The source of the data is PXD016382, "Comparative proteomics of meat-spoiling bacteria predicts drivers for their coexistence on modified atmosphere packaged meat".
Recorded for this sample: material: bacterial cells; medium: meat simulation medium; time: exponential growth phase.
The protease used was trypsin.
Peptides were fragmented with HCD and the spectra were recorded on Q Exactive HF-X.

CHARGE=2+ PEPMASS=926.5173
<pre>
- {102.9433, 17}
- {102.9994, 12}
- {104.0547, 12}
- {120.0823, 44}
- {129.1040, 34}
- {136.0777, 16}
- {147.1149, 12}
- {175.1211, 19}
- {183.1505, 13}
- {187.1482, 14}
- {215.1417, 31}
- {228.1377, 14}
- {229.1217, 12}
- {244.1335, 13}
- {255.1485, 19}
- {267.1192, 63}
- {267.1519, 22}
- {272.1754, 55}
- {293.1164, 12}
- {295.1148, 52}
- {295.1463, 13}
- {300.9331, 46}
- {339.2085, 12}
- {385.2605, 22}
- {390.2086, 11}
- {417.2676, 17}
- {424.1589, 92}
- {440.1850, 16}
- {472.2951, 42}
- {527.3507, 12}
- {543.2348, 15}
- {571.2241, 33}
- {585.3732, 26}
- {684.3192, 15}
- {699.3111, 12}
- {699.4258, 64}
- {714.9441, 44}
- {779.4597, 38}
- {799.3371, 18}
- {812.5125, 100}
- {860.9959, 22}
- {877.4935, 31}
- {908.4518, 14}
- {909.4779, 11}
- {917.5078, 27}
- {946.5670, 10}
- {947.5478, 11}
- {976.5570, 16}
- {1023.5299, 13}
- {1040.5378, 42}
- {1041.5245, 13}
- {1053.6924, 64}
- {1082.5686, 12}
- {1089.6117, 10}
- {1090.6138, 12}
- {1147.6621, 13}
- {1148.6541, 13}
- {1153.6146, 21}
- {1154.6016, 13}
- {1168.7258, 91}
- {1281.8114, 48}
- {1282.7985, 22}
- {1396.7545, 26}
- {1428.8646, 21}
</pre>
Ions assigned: 175.1211 is y1; 272.1754 is y2; 385.2605 is y3; 472.2951 is y4; 585.3732 is y5; 699.4258 is y6; 812.5125 is y7; 1053.6924 is y9; 527.3507 is y9++; 1168.7258 is y10; 1281.8114 is y11; 1428.8646 is y12; 714.9441 is y12++; 779.4597 is y13++; 860.9959 is y14++; 295.1148 is b2; 424.1589 is b3; 571.2241 is b4; 684.3192 is b5; 799.3371 is b6; 1040.5378 is b8; 1153.6146 is b9; 255.1485 is y2-NH3; 267.1192 is a2; 543.2348 is a4; 917.5078 is precursor-H2O++; 228.1377 is internal IN; 229.1217 is internal LD; 244.1335 is internal DK; 293.1164 is internal YE; 390.2086 is internal EFL; 440.1850 is internal YEF; 104.0547 is immonium M; 120.0823 is immonium F; 136.0777 is immonium Y
Candidate sequences:
1. MYEFLDKLINISLPR [99%]
Error: +12.7 ppm
Bonds covered: 13 of 14
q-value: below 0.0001
Neutral mass: 1851.020 Da